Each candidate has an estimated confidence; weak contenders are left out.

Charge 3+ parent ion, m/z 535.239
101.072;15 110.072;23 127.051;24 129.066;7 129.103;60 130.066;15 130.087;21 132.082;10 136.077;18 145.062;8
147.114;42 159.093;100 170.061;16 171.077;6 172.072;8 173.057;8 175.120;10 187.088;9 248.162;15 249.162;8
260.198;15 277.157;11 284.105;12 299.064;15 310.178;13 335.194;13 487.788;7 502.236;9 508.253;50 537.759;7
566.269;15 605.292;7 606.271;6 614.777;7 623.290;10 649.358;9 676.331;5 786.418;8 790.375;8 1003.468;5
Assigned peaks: y1 +K 147.114, y2 +T 248.162, y3 +S 335.194, y6 +TNV 649.358, y7 +H 786.418, y9 +GC[Carbamidomethyl] 1003.468, y9++ 502.236, y10++ +A 537.759, y11++ +G 566.269, y12++ +N 623.290, b2 +GD 173.057, y1-H2O 129.103, y1-NH3 130.087, y3-H2O++ 159.093, y12-NH3++ 614.777, a2 145.062, int(GA-CO) 101.072, int(GA) 129.066, int(NG) 172.072, imm H 110.072
Candidate peptides: {"GDWNGAGC[Carbamidomethyl]HTNVSTK": 0.99}
Modified residues: carbamidomethylation on C8
Elemental formula: C65H98N22O24S
Theoretical neutral mass: 1602.6845 Da
Bond coverage: 10 of 14
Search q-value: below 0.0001
Protein match: Glutamine synthetase (GLN1, A0A1D8PSY1)
Residues: 242-256
Observed mass: 1602.695 Da

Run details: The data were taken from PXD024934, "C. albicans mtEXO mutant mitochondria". The sample comes from Candida albicans. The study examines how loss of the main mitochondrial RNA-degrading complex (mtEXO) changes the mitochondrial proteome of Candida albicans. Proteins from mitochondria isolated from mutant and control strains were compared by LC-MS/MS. Cleaved with trypsin. MS instrument: LTQ Orbitrap Elite | fragmentation: HCD.